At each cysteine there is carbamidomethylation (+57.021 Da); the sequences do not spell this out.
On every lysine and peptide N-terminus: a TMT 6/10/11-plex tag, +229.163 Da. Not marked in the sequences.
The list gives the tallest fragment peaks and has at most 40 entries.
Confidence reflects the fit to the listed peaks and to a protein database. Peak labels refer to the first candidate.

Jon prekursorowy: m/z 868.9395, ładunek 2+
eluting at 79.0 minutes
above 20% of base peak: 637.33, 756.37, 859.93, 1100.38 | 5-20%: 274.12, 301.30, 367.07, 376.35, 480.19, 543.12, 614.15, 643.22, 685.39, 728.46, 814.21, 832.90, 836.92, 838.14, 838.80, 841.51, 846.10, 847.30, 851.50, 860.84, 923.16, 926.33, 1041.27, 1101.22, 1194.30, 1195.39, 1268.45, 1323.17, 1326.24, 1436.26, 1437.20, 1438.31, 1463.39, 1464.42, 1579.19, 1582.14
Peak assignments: y2 +VR 274.12; y5 +FSE 637.33; y8 +NGD 923.16; y11 +AAE 1194.30; y12 +E 1323.17; y13 +I 1436.26; b3 +AIE 543.12; b4 +A 614.15; b5 +A 685.39; b6 +E 814.21; b9 +NGD 1100.38; b12 +FSE 1463.39; p-H2O++ 859.93; b9 iso1 1101.22; y11 iso1 1195.39; y13 iso1 1437.20; b12 iso1 1464.42
Best candidate: AIEAAENGDFSEVR, 0.99
PTMs: only the fixed ones | Mass error: +3.7 ppm | Share of listed intensity explained: 49% | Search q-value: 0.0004 | From protein: Protein adenylyltransferase SelO, mitochondrial (Selenoo, Q9DBC0) | Protein positions: 605-618 | Taxon: Mus musculus | Order not shown by the fragments: N7-D9, F10-E12, V13-R14

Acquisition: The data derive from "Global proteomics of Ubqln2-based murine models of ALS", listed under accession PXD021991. The study's record names Homo sapiens and Mus musculus. Experimental condition: material: hippocampus; tmt channels: Ubqln2 knockout and wild type littermates mixed; method: TMT10-plex SPS-MS3, Orbitrap Fusion; fraction: 5. The peptides result from digestion with trypsin. Fragmentation | CID. Expect fragment mass errors of up to 0.5 m/z.